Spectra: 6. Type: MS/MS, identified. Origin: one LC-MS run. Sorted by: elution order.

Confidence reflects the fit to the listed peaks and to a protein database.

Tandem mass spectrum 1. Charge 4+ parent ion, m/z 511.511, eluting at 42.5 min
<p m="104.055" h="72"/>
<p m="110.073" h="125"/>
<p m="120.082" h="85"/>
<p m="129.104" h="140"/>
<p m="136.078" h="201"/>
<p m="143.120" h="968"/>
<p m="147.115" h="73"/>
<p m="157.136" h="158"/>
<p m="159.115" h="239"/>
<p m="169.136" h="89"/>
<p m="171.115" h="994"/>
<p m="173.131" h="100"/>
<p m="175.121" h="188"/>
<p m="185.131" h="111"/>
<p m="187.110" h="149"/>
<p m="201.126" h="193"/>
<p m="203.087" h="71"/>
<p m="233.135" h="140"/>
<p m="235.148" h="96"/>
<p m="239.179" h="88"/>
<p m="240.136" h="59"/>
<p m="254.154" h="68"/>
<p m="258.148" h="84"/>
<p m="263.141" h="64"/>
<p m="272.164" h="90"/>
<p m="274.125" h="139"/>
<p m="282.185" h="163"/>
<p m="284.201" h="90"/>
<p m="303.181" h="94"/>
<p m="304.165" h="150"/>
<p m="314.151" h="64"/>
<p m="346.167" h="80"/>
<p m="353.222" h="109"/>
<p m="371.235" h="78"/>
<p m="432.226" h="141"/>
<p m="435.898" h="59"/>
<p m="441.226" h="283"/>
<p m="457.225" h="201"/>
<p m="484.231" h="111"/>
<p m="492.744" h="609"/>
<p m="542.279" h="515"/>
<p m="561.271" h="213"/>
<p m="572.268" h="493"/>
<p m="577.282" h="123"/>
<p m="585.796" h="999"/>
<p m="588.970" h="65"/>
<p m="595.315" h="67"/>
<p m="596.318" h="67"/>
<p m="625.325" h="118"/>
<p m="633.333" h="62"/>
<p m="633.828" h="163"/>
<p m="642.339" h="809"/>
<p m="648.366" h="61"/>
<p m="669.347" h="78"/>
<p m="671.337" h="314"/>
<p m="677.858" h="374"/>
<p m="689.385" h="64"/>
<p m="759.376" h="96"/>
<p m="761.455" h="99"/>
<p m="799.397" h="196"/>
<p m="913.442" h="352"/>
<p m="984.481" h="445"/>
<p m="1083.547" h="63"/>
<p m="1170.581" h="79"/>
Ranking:
#1 M[Oxidation]IEFEKPNIHNIEEGAR: 90%
Theoretical neutral mass: 2041.9891 Da | Bonds covered: 6 of 16 | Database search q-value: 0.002 | From protein: DNA-directed RNA polymerase subunit alpha (rpoA, A0AB35G077)
Annotation: imm M = 104.055 | imm H = 110.073 | imm F = 120.082 | y1 = 175.121 | a2 = 233.135 | y3 = 303.181 | y4 = 432.226 | b11^3+ = 457.225 | y5 = 561.271 | y11^2+ = 625.325

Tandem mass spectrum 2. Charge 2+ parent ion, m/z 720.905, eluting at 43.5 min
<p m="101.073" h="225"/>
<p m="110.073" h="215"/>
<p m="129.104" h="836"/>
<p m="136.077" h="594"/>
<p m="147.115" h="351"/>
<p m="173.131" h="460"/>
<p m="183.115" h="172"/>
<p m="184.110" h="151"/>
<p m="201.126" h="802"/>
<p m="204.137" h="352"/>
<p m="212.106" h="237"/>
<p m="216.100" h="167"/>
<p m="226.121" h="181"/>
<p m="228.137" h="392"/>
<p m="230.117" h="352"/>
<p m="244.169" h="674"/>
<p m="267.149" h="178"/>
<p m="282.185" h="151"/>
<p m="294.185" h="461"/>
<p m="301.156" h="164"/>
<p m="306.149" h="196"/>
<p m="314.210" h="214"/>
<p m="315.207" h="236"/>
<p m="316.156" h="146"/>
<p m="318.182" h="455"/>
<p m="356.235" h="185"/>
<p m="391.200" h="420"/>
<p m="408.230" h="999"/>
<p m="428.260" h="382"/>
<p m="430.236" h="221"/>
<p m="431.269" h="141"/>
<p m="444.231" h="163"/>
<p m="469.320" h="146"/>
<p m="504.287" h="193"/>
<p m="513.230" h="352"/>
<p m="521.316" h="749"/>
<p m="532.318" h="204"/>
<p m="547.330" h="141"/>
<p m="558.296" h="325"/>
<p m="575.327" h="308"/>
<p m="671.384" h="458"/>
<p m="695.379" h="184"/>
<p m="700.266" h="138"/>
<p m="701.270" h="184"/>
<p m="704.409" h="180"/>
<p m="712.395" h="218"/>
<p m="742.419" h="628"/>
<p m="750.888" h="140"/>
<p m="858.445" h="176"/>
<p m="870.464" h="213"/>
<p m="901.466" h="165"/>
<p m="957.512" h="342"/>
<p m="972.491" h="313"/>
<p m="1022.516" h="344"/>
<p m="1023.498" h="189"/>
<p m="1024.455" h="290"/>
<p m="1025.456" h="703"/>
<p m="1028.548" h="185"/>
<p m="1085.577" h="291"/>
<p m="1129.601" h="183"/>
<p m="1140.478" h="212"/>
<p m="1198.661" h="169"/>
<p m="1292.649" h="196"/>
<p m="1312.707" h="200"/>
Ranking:
#1 KNILNYYTINGK: 99%
Theoretical neutral mass: 1439.7773 Da | Bonds covered: 11 of 11 | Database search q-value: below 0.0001
Annotation: y1-H2O = 129.104 | imm Y = 136.077 | y1 = 147.115 | y2 = 204.137 | b2-NH3 = 226.121 | y3-NH3 = 301.156 | y3 = 318.182 | b3 = 356.235 | int. LNY = 391.200 | y4 = 431.269 | b4 = 469.320 | int. ILNY = 504.287 | y5 = 532.318 | y6 = 695.379 | parent-NH3^2+ = 712.395 | y7 = 858.445 | y8 = 972.491 | y9 = 1085.577 | y10 = 1198.661 | y11 = 1312.707
Likely also present: AGTMTTVHAYTASQALQDAPK (3+, m/z 721.36): b3 = 230.117 | y2 = 244.169 | y3 = 315.207 | y4 = 430.236 | y5 = 558.296 | y6 = 671.384 | y7 = 742.419 | y9 = 957.512 | y10 = 1028.548 | y11 = 1129.601

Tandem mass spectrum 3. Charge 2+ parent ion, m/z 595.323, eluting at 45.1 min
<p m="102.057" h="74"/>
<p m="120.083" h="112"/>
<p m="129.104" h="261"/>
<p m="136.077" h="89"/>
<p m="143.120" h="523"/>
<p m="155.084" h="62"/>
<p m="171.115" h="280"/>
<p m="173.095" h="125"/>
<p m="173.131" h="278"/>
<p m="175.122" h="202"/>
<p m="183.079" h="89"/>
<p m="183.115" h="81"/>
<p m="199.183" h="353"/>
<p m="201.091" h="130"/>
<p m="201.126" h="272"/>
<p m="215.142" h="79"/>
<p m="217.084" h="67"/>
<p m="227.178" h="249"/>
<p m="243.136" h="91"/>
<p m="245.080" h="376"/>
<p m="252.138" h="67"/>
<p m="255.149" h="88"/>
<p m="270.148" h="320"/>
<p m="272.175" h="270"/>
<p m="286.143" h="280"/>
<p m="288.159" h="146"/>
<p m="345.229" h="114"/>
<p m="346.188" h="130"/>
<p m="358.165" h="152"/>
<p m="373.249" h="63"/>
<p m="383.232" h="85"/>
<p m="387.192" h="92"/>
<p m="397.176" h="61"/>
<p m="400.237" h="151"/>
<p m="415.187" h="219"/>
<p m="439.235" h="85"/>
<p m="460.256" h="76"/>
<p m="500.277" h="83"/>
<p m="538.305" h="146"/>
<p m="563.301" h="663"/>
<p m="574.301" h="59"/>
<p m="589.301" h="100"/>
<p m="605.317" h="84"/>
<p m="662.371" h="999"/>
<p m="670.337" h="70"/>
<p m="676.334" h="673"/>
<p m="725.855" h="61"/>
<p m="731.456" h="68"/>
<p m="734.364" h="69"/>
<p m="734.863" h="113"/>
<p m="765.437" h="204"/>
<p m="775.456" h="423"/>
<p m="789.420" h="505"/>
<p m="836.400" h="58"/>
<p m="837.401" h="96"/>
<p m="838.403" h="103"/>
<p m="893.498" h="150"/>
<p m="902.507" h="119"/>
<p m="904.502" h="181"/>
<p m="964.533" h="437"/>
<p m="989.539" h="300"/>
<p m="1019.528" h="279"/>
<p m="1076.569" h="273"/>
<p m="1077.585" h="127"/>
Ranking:
#1 GLDEIVYQPR: 99%
Theoretical neutral mass: 1188.6139 Da | Bonds covered: 8 of 9 | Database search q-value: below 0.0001 | From protein: Replication restart protein PriA (priA, A0A9Q3SYB9)
Annotation: imm E = 102.057 | imm Y = 136.077 | a2 = 143.120 | b2 = 171.115 | y1 = 175.122 | y2-NH3 = 255.149 | y2 = 272.175 | b3 = 286.143 | int. LDE = 358.165 | a4 = 387.192 | b4-H2O = 397.176 | y3 = 400.237 | b4 = 415.187 | y4 = 563.301 | y5 = 662.371 | y6 = 775.456 | y7 = 904.502 | y8 = 1019.528
Likely also present: ISSLLSEDVAR (2+, m/z 595.34): b2 = 201.126 | b3 = 288.159 | y3 = 345.229 | y4 = 460.256 | y5 = 589.301 | y6 = 676.334 | y7 = 789.420 | y8 = 902.507 | y9 = 989.539 | y10 = 1076.569

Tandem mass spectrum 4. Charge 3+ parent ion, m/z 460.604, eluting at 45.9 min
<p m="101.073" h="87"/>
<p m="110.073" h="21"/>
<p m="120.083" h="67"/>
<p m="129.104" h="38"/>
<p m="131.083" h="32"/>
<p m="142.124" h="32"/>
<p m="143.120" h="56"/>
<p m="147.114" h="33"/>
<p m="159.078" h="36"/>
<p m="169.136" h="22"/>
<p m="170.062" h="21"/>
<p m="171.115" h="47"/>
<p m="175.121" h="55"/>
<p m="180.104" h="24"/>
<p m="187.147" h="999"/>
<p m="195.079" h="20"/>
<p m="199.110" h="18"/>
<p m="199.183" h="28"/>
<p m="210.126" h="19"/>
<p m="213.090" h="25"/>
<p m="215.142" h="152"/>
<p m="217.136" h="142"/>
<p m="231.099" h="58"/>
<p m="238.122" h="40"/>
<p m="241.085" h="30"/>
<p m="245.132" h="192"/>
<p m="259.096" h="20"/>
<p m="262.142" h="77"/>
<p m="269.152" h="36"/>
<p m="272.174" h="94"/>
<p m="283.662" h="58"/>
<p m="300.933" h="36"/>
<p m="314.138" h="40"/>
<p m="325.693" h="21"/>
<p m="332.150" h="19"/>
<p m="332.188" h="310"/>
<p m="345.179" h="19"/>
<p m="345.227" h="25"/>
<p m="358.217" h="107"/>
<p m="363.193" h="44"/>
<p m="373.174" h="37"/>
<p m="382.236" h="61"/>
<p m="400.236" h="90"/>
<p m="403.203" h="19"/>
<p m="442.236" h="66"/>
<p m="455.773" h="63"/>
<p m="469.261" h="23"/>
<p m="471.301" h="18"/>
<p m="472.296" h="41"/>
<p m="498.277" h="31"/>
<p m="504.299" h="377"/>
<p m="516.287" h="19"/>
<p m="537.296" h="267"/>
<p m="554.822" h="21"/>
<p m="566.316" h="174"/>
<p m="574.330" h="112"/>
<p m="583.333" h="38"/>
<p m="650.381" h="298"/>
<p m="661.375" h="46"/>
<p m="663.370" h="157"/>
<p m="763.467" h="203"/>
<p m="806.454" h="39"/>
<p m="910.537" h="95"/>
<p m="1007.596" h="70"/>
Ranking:
#1 TLGTPFIIHQPR: 99%
Theoretical neutral mass: 1378.7721 Da | Bonds covered: 9 of 11 | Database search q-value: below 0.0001
Annotation: imm Q = 101.073 | imm H = 110.073 | imm F = 120.083 | int. GT-CO = 131.083 | int. LG-CO = 143.120 | int. GT = 159.078 | int. LG = 171.115 | y1 = 175.121 | a2 = 187.147 | int. TP = 199.110 | b2 = 215.142 | int. PF-CO = 217.136 | int. PF = 245.132 | y4^2+ = 269.152 | y2 = 272.174 | y5^2+ = 325.693 | int. PFI = 358.217 | y6^2+ = 382.236 | y3 = 400.236 | int. GTPF = 403.203 | y7^2+ = 455.773 | int. PFII = 471.301 | y8^2+ = 504.299 | y4 = 537.296 | b10^2+ = 554.822 | y10-H2O^2+ = 574.330 | y10^2+ = 583.333 | y5 = 650.381 | y6 = 763.467 | y7 = 910.537 | y8 = 1007.596

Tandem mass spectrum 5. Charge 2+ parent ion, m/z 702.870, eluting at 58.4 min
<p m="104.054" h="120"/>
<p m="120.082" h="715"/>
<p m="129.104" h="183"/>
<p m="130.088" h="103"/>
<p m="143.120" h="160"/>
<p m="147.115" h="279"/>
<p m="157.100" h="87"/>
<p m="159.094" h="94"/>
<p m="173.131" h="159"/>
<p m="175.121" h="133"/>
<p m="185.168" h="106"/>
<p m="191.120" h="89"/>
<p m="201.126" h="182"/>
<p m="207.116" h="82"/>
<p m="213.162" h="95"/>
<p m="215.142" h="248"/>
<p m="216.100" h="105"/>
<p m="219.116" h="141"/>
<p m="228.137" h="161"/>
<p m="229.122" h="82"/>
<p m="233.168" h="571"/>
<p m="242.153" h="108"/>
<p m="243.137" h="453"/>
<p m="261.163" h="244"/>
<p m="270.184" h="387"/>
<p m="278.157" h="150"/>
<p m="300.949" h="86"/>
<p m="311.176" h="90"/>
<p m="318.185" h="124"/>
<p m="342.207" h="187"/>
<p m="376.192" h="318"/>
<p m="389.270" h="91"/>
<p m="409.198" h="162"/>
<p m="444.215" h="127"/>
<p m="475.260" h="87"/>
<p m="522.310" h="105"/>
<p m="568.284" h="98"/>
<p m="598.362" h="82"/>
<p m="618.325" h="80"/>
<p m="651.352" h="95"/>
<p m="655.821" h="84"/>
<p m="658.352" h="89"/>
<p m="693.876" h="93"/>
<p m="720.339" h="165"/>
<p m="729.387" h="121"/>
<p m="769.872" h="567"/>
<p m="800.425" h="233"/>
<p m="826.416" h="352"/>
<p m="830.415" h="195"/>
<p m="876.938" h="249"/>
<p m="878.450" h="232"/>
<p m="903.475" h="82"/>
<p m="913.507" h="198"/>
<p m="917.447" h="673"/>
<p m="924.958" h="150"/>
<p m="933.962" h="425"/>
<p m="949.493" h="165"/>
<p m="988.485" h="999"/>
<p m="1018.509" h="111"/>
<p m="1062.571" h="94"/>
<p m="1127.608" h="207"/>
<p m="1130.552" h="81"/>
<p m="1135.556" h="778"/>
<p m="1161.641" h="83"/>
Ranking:
#1 SLSVDWVLDASGR: 90%
Theoretical neutral mass: 1403.7045 Da | Bonds covered: 5 of 12 | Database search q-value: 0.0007
Annotation: imm W = 159.094 | a2 = 173.131 | y1 = 175.121 | b2 = 201.126 | y6 = 618.325 | y8 = 903.475 | y9 = 1018.509

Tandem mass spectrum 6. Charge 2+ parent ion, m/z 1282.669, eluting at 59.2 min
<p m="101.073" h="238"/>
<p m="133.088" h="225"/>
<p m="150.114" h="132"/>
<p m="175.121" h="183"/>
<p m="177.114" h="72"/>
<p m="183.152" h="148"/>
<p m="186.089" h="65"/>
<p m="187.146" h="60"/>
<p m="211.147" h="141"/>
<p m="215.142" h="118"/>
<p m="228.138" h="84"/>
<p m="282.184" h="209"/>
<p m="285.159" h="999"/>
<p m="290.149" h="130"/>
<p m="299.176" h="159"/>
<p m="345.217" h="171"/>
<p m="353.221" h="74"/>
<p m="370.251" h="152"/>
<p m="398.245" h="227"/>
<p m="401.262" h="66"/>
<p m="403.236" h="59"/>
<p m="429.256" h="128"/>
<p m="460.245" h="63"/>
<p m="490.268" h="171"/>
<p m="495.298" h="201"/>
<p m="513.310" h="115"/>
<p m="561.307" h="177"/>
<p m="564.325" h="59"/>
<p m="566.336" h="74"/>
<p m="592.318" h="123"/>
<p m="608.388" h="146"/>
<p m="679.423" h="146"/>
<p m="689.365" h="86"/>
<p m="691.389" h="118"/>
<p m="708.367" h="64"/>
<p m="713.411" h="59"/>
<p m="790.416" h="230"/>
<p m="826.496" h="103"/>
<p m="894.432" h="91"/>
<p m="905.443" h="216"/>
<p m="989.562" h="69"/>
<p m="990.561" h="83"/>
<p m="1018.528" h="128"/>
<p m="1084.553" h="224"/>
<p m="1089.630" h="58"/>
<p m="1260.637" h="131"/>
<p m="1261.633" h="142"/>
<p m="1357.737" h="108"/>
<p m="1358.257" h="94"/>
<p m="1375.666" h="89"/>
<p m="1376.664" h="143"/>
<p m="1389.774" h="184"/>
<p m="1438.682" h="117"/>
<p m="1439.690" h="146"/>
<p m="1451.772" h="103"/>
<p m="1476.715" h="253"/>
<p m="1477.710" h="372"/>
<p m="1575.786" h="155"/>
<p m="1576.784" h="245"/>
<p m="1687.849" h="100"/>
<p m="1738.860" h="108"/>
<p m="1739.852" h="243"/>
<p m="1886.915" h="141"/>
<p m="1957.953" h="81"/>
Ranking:
#1 VGQLPIAFYVTDNQIDTQASIDR: 99%
Theoretical neutral mass: 2563.2918 Da | Bonds covered: 19 of 22 | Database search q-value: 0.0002
Annotation: imm Q = 101.073 | y1 = 175.121 | int. LP-CO = 183.152 | int. GQ = 186.089 | int. LP = 211.147 | int. PIA = 282.184 | b3 = 285.159 | y2 = 290.149 | int. GQL = 299.176 | a4 = 370.251 | b4 = 398.245 | y3 = 403.236 | int. PIAF = 429.256 | y4 = 490.268 | b5 = 495.298 | y5 = 561.307 | int. PIAFY = 592.318 | b6 = 608.388 | b7 = 679.423 | y6 = 689.365 | int. PIAFYV = 691.389 | y7 = 790.416 | b8 = 826.496 | y8 = 905.443 | b9 = 989.562 | b9 isotope = 990.561 | y9 = 1018.528 | y11 = 1260.637 | y11 isotope = 1261.633 | y12 = 1375.666 | y12 isotope = 1376.664 | y13 = 1476.715 | y13 isotope = 1477.710 | y14 = 1575.786 | y14 isotope = 1576.784 | y15 = 1738.860
Likely also present: TLVQALTDNGISATGEVGETFDPTK (2+, m/z 1282.65): b2 = 215.142 | y3 = 345.217 | y4 = 460.245 | b5 = 513.310 | y6 = 708.367 | y8 = 894.432 | y14 = 1438.682

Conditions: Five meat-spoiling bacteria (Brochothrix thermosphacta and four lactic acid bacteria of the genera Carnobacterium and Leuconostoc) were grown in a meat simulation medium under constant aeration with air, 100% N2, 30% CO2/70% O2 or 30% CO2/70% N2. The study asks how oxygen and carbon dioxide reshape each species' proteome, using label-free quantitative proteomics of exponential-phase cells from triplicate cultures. Experimental condition: material: bacterial cells; medium: meat simulation medium; time: exponential growth phase. The proteins had been digested by trypsin. Instrument: Q Exactive HF-X, HCD.